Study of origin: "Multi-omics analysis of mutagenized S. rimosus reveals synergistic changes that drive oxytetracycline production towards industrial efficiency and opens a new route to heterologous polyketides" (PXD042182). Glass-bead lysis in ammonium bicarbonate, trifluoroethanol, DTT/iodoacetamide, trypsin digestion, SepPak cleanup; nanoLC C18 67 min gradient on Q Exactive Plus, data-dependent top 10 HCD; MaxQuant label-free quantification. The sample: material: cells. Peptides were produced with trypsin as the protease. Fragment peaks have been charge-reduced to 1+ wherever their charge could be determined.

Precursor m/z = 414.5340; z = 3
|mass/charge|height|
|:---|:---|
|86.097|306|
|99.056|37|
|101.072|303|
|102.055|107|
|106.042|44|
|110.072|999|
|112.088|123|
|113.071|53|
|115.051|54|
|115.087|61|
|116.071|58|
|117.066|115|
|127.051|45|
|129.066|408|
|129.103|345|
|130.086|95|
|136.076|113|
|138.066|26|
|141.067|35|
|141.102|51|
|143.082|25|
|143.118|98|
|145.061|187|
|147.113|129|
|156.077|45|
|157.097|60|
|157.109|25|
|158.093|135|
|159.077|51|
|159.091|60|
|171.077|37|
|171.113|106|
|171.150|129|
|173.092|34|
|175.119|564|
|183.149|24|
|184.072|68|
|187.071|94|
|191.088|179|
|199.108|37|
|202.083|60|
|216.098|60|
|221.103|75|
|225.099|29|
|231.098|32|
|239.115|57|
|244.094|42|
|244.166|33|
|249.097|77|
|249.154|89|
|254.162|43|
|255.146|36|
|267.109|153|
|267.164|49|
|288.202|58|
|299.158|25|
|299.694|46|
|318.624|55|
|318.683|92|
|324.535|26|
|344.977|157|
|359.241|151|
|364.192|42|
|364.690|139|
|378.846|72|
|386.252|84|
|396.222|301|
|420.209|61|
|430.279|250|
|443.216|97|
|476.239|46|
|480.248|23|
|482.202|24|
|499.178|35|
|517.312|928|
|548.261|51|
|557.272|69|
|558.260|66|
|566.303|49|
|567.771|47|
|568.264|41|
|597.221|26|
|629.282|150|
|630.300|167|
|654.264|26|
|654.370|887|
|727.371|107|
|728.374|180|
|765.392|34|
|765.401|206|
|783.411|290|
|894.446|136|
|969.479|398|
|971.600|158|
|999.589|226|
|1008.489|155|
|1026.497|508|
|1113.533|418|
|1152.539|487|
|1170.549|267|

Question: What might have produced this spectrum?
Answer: {"AGSGGEEHSAALR": "very strong, 99%"}

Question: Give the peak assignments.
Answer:
imm L/I	86.10
a2	101.07
imm E	102.06
imm H	110.07
imm R-NH3	112.09
internal GG	115.05
internal AA-CO	115.09
internal GS-CO	117.07
internal GS-H2O	127.05
b2	129.07
internal SA-H2O	141.07
internal AA	143.08
internal GS	145.06
y1-H2O	157.11
y1-NH3	158.09
internal SA	159.08
y1	175.12
internal GSG-H2O	184.07
internal GE	187.07
internal GSG	202.08
b3	216.10
internal HS	225.10
internal EH-CO	239.12
internal GGE	244.09
internal EH-H2O	249.10
internal EH	267.11
y2	288.20
y6-H2O++	318.68
y3	359.24
y4	430.28
y9-H2O++	476.24
y5	517.31
y11-H2O++	548.26
y11++	557.27
y6	654.37
y7-H2O	765.40
y7	783.41
y8-H2O	894.45
y9	969.48
y10-H2O	1008.49
y10	1026.50
y11	1113.53
y12-H2O	1152.54
y12	1170.55

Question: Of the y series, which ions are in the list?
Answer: y1, y2, y3, y4, y5, y6, y7, y9, y10, y11 and y12.

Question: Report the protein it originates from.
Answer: NADH-quinone oxidoreductase subunit M (nuoM, A0ABY3Z3H5), residues 170 to 182.